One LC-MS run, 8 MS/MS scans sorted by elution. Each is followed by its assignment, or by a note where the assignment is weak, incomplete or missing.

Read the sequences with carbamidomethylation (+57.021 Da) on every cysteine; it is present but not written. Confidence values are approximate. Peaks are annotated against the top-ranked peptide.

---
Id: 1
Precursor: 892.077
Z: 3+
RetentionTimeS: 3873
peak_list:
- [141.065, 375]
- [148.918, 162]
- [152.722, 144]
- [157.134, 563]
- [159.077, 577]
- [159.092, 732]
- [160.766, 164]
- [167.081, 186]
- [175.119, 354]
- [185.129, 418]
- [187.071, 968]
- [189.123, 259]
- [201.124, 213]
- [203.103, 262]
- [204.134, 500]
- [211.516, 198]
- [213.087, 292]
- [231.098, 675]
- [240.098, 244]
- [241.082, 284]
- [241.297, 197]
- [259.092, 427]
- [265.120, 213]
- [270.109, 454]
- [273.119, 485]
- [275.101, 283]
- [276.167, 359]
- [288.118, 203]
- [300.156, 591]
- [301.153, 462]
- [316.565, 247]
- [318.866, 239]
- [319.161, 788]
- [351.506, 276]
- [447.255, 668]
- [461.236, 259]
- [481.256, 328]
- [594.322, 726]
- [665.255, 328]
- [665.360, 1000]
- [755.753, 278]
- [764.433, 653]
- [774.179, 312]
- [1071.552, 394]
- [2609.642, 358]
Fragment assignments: 204.134 (y2) | 319.161 (y3) | 447.255 (y4) | 594.322 (y5) | 665.360 (y6) | 764.433 (y7) | 187.071 (b2) | 288.118 (b3) | 301.153 (y3-H2O) | 270.109 (b3-H2O) | 159.077 (a2) | 203.103 (internal-ET-CO) | 213.087 (internal-ET-H2O) | 231.098 (internal-ET) | 241.082 (internal-EE-H2O) | 259.092 (internal-EE) | 159.092 (immonium W)
Peptide matches:
1. GETEEEYNWCLEQQLVAFKDGK as its M+1 isotope: 0.90
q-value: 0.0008 | Protein: Adenosylhomocysteinase (MMYC01_200897, A0A175WGQ4)

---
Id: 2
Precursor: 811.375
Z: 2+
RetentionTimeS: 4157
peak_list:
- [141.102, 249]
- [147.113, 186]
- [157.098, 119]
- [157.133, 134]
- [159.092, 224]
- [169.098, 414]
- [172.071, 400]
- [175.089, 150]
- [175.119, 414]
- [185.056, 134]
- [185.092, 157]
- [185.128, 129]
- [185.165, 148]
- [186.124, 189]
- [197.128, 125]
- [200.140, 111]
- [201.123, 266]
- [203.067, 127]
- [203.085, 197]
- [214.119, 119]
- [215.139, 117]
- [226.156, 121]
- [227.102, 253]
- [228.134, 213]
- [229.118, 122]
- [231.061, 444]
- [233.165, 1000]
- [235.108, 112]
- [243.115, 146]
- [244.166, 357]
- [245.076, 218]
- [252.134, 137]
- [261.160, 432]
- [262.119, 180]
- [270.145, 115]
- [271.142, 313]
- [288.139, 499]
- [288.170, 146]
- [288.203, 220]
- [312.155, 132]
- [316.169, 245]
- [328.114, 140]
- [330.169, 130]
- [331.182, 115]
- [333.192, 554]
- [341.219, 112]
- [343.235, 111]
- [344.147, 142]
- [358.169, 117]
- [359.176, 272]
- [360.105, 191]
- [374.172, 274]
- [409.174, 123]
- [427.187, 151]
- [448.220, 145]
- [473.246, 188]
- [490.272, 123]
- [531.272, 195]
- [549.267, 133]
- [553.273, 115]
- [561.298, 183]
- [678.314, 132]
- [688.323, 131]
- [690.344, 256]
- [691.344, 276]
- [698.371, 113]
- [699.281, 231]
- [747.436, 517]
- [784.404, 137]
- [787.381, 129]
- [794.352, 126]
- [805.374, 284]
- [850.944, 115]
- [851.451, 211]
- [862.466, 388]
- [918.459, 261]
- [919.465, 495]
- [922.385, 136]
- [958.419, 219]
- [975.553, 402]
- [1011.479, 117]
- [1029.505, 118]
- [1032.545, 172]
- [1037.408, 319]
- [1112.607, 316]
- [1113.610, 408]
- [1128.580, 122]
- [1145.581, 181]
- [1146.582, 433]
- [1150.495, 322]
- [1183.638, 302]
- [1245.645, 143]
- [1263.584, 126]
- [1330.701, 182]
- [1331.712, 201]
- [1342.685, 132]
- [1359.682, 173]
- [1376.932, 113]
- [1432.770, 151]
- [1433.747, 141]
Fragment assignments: 147.113 (y1) | 333.192 (y2) | 448.220 (y3) | 549.267 (y4) | 678.314 (y5) | 922.385 (y7) | 1037.408 (y8) | 1150.495 (y9) | 1263.584 (y10) | 157.098 (b2) | 288.139 (b3) | 359.176 (b4) | 316.169 (y2-NH3) | 331.182 (a4) | 159.092 (immonium W)
Peptide matches:
1. GVMALLDEDETDWK: 0.99
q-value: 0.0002 | Protein: Inorganic pyrophosphatase (MMYC01_205040, A0A175W3S0)

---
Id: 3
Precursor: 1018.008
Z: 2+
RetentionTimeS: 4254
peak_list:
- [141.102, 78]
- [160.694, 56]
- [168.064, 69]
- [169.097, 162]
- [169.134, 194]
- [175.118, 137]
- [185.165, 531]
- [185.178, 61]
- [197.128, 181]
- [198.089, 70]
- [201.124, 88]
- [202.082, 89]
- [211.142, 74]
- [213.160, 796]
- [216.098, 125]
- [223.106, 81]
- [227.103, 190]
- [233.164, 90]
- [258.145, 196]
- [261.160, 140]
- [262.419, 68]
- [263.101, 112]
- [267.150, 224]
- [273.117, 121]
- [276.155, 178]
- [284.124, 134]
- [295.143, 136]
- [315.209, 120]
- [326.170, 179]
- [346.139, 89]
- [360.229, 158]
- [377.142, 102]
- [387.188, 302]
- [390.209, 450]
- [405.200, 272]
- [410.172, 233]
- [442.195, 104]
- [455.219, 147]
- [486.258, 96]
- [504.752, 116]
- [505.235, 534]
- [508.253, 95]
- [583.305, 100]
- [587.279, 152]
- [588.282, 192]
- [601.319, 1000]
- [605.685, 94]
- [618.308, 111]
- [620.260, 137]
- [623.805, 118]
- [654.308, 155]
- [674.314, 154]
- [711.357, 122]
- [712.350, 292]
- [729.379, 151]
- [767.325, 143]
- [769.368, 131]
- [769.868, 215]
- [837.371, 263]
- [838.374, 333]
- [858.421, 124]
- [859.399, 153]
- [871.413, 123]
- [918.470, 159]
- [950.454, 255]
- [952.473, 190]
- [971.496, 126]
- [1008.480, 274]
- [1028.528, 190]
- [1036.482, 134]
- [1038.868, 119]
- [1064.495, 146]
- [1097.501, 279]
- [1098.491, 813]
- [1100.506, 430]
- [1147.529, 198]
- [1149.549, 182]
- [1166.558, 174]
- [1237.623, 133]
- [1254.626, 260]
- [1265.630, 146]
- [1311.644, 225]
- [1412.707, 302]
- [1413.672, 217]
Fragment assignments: 276.155 (y2) | 405.200 (y3) | 601.319 (y5) | 729.379 (y6) | 858.421 (y7) | 971.496 (y8) | 1028.528 (y9) | 1254.626 (y11) | 1311.644 (y12) | 1412.707 (y13) | 213.160 (b2) | 360.229 (b3) | 258.145 (y2-H2O) | 387.188 (y3-H2O) | 486.258 (y4-H2O) | 583.305 (y5-H2O) | 712.350 (y6-NH3) | 185.165 (a2) | 284.124 (internal-GPE) | 326.170 (internal-PVE) | 410.172 (internal-FFD) | 654.308 (internal-PEGLEQ)
Peptide matches:
1. VLFFDTGPEGLEQPVEEK as its M+1 isotope: 0.99
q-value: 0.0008 | Protein: Protein MAK11 (MMYC01_203305, A0A175W8M1)

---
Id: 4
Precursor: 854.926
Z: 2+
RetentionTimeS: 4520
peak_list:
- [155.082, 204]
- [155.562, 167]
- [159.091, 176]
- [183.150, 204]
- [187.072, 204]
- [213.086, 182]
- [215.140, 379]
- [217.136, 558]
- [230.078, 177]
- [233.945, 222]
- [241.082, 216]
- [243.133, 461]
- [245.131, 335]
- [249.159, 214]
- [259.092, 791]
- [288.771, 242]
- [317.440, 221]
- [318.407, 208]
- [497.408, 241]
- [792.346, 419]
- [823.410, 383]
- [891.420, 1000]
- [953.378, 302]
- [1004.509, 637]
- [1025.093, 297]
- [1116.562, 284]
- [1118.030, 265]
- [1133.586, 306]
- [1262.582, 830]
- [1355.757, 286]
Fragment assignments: 187.072 (b2) | 792.346 (b7) | 891.420 (b8) | 1004.509 (b9) | 1262.582 (b11)
Peptide matches:
1. GEFSKNEVIEEIMLA: 0.80
2. something else: 0.20

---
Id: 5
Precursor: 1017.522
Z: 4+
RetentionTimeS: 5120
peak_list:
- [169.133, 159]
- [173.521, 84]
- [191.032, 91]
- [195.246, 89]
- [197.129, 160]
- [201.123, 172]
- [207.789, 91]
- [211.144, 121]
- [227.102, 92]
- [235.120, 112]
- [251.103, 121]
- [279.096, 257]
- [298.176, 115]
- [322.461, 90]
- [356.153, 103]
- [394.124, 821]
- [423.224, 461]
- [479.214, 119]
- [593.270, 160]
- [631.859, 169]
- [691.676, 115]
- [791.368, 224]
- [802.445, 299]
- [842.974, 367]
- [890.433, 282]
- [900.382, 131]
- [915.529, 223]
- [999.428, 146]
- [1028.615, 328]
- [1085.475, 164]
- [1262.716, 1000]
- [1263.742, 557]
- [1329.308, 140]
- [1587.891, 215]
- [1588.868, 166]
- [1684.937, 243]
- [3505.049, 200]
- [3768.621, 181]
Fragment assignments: 802.445 (y7) | 915.529 (y8) | 1028.615 (y9) | 1262.716 (y11) | 631.859 (y11++) | 1587.891 (y14) | 1684.937 (y15) | 842.974 (y15++) | 279.096 (b2) | 394.124 (b3) | 251.103 (a2) | 169.133 (internal-PV-CO) | 197.129 (internal-PV) | 201.123 (internal-VT) | 211.144 (internal-IP) | 227.102 (internal-PE) | 235.120 (internal-PH) | 298.176 (internal-PVT) | 423.224 (internal-VPEP) | 593.270 (internal-PSGHDV)
Peptide matches:
1. YDDIPVTPSGHDVPEPVLTFSNPPLDPHLLSNIELAR as its M+2 isotope: 0.60
2. something else: 0.40

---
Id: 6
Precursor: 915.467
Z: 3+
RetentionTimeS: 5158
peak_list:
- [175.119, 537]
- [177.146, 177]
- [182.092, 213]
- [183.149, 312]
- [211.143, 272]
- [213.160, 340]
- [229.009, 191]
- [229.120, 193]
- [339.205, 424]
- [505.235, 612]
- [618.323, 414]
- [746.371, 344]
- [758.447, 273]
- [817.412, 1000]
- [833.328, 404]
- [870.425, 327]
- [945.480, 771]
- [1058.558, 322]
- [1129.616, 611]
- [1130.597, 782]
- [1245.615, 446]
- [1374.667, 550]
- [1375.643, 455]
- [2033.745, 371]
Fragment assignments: 175.119 (y1) | 505.235 (y4) | 618.323 (y5) | 746.371 (y6) | 817.412 (y7) | 945.480 (y8) | 1058.558 (y9) | 1129.616 (y10) | 213.160 (b2) | 870.425 (b9-H2O) | 183.149 (internal-PL-CO) | 211.143 (internal-PL) | 339.205 (internal-PLQ)
Peptide matches:
1. VLATGPGYEDVGDPLQALQAQLSQDR as its M+3 isotope: 0.90
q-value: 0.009 | Protein: Anthranilate synthase component 1 (MMYC01_203899, A0A175WBT2)

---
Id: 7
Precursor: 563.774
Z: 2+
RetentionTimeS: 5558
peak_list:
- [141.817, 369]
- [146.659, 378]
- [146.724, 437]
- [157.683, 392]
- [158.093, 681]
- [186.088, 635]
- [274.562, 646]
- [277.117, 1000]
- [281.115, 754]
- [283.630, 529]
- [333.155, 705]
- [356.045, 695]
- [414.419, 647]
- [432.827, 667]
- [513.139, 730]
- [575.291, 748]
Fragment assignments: 281.115 (y2) | 186.088 (b2) | 333.155 (b3) | 575.291 (b5) | 158.093 (a2)
Peptide matches:
1. NAFELISAFD: 0.75
2. something else: 0.25

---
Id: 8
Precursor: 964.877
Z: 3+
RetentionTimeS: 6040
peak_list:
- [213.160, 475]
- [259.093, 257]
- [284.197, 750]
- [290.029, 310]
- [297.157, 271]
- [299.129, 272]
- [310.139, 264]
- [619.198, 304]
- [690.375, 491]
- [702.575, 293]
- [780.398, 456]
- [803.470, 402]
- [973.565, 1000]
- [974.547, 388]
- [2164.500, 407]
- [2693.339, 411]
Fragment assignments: 690.375 (y7) | 803.470 (y8) | 973.565 (y10) | 213.160 (b2) | 284.197 (b3) | 297.157 (internal-PGAA)
Peptide matches:
1. VLAFPGAALGANQPETAVLVGLLGGQSTIK: 0.60
2. something else: 0.40

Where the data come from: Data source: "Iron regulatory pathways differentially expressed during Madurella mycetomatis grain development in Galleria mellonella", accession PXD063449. The sample is from Madurella mycetomatis. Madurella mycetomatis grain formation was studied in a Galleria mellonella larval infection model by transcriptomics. Proteins were subjected to digestion with trypsin. Instrument: Q Exactive, HCD.